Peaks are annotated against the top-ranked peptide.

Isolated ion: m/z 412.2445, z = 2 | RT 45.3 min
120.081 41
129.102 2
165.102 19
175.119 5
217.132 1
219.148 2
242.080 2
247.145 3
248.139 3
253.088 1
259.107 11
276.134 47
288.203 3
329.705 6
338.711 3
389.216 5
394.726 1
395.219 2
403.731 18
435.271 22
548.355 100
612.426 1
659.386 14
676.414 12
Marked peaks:
mz,ion
120.08,imm. F
175.12,y1
248.14,a2
259.11,b2-NH3
276.13,b2
288.20,y2
338.71,y5^2
389.22,b3
403.73,parent-NH3^2
435.27,y3
548.36,y4
659.39,y5-NH3
676.41,y5
Interpretation: FQLFLR [almost certain]
Modified residues: none
Chemical formula: C41H62N10O8
Theoretical neutral mass: 822.4752 Da
Error: -0.9 ppm
Matched intensity: 88%
Backbone bonds with an ion: 5 of 5
Neutral mass: 822.474 Da
Stretches of unproven order: none

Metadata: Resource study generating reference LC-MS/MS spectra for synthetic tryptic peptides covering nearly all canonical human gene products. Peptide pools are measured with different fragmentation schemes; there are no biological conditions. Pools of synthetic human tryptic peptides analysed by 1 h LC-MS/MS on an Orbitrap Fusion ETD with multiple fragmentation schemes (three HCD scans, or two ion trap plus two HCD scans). Recorded for this sample: run type: standard. Fragment ions were generated by HCD. Origin: chemical peptide synthesis.